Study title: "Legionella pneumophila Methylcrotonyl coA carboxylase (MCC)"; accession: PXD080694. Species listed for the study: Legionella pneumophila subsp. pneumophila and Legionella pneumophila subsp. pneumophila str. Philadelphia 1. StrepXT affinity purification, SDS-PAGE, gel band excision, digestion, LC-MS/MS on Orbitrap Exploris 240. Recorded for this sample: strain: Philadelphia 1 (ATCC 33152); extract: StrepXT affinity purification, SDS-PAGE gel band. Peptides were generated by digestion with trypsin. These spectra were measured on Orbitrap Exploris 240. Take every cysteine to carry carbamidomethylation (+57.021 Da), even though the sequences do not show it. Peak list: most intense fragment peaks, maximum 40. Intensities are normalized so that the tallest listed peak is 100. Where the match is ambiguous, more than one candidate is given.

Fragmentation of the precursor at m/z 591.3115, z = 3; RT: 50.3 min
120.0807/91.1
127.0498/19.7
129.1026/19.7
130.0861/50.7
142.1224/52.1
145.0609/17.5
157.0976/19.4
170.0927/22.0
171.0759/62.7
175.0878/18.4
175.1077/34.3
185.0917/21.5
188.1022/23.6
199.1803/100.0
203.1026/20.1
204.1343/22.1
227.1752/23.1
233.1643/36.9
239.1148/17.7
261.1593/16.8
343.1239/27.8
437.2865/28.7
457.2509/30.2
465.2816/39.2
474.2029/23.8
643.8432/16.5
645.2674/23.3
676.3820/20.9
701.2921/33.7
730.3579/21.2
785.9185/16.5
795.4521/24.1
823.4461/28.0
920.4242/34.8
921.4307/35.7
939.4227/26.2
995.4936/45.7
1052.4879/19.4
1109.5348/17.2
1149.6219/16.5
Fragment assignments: 204.1343 is y2; 1149.6219 is y10; 643.8432 is y11²⁺; 203.1026 is b2; 129.1026 is y1-H2O; 130.0861 is y1-NH3; 185.0917 is b2-H2O; 175.1077 is a2; 120.0807 is immonium F
Best candidate: TTSPVHTLDNFLELGK (moderate, 75%); or none of these (very low, 25%)